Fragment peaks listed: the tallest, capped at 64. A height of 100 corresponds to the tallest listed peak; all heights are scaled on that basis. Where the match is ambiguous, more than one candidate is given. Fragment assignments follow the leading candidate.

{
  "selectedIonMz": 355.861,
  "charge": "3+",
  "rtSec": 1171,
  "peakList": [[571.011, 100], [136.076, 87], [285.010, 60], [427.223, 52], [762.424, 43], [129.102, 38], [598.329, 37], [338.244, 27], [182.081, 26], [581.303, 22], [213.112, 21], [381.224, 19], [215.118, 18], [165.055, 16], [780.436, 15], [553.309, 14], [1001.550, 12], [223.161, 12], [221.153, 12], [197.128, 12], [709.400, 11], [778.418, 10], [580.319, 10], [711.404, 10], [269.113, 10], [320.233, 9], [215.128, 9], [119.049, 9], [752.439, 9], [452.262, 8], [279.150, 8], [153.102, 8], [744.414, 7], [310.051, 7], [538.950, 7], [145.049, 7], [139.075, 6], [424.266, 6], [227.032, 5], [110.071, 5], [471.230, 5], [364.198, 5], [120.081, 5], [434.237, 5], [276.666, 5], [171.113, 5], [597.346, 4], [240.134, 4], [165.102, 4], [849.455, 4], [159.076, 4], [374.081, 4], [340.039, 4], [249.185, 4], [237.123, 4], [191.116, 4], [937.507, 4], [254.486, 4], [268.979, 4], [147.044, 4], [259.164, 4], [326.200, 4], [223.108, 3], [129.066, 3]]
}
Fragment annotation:
182.081 y1 +Y
269.113 y2 +S
937.507 y8
598.329 b5
381.224 b3-NH3
191.116 b3-NH3++
452.262 b4-NH3
580.319 b5-H2O
581.303 b5-NH3
709.400 b6-NH3
780.436 b7-NH3
434.237 b8-NH3++
136.076 imm(Y)
Assignment: QLRAEKASY (prob. 99%)
Formula: C46H76N14O15; Share of listed intensity explained: 29%; Protein match: Nuclear mitotic apparatus protein 1 (NUMA1, Q14980); Taxon: Homo sapiens; Precursor neutral mass: 1064.561 Da

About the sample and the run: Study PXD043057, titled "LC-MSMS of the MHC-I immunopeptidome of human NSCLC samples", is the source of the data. Sample organism: Homo sapiens. The sample: material: lung tumor tissue; clinical group: non-small cell lung carcinoma; extract: MHC class I immunoprecipitation (W6/32), eluted peptides. A protease was not used on the sample before the peptides were measured. Instrument: orbitrap.